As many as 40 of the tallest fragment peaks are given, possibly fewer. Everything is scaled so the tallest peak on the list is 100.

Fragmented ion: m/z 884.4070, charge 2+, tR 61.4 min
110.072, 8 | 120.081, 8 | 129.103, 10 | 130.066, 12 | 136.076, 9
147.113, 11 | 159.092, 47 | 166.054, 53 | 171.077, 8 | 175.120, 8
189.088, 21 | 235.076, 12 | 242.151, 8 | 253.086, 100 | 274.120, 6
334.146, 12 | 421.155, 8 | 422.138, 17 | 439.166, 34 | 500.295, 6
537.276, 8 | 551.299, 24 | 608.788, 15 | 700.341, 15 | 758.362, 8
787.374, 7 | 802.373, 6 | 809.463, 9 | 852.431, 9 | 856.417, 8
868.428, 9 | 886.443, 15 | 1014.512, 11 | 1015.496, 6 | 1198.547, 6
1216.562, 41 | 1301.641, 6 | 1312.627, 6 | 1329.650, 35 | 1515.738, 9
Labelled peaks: 253.086 -> y2, 166.054 -> y1, 159.092 -> W immonium, 1216.562 -> b11, 1329.650 -> b12, 439.166 -> y3, 189.088 -> y2-CH4SO, 700.341 -> b6, 608.788 -> b11++, 886.443 -> b8, 235.076 -> y2-H2O, 1014.512 -> b9, 868.428 -> b8-H2O, 1515.738 -> b13, 136.076 -> Y immonium, 242.151 -> b2, 110.072 -> H immonium, 758.362 -> b13++, 421.155 -> y3-H2O, 537.276 -> b5, 787.374 -> b7, 1198.547 -> b11-H2O, 274.120 -> WS internal, 1312.627 -> b12-NH3
Plausible peptides:
1. LQGTHYSVQSDIWSM[Oxidation] - 99%
Modified residues: oxidation on M15
Molecular formula: C77H114N20O26S
Theoretical neutral mass: 1766.7934 Da
Mass error: +3.4 ppm
Explained intensity: 75%
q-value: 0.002
Termini: one end was not made by the enzyme

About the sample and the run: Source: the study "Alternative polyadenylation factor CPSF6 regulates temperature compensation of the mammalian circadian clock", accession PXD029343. Source species: Homo sapiens. Conditions of this sample: strain: U-2 OS; material: cells. Proteolysis: trypsin. Precursors were fragmented using HCD; instrument: Q Exactive HF.